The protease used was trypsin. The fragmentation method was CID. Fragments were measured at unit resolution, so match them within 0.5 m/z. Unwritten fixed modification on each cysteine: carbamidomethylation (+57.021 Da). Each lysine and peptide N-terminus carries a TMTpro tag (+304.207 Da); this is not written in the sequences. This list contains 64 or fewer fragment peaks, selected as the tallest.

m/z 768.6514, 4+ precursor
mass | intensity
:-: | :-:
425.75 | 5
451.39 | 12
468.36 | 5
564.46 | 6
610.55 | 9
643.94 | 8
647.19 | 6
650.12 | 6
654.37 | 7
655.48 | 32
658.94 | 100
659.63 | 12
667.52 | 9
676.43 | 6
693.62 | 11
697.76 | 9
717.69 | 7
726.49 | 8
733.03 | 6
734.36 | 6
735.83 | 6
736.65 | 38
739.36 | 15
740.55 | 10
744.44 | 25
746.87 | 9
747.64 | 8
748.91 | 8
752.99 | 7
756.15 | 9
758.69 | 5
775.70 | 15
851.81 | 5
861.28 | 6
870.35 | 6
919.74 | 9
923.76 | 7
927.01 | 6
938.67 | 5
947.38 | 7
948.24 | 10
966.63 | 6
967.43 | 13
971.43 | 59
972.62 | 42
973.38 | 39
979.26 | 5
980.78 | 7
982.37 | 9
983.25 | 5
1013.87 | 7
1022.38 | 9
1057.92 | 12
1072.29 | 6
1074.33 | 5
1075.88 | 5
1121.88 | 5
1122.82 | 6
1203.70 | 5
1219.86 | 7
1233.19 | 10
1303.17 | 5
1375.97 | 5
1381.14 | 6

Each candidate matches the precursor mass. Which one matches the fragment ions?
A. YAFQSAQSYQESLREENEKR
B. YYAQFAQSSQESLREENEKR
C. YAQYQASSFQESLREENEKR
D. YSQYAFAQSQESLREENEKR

(C)

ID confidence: 99%
Explained peaks: {"y4^2": 425.75, "b1": 468.36, "b3": 667.52, "y9^2": 733.03, "y3": 736.65, "b14^2": 982.37, "y14^2": 1022.38, "y15^2": 1057.92, "b18^2": 1233.19}